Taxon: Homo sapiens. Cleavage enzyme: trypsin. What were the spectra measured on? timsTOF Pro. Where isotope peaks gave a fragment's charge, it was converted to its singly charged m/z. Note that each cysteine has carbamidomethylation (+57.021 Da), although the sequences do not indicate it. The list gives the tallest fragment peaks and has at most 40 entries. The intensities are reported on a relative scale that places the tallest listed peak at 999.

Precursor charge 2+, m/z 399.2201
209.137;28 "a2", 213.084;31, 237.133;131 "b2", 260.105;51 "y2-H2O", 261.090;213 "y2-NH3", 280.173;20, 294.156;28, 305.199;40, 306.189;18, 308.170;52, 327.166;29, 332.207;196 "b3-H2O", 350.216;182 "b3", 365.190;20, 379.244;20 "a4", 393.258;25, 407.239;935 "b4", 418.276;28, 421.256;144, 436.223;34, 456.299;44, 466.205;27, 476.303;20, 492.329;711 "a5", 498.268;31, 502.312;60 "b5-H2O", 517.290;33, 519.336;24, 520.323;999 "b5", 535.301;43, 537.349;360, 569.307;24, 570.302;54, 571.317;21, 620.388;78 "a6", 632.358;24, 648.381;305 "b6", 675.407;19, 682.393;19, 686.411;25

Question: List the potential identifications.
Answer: HVIGLQM
Confidence in the match: 95%
Alternatives: -

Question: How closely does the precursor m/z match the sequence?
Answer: The error is -1.1 ppm relative to the theoretical m/z of 399.2205.

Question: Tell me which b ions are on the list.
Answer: b2, b3, b4, b5 and b6.

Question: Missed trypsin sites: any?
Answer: No.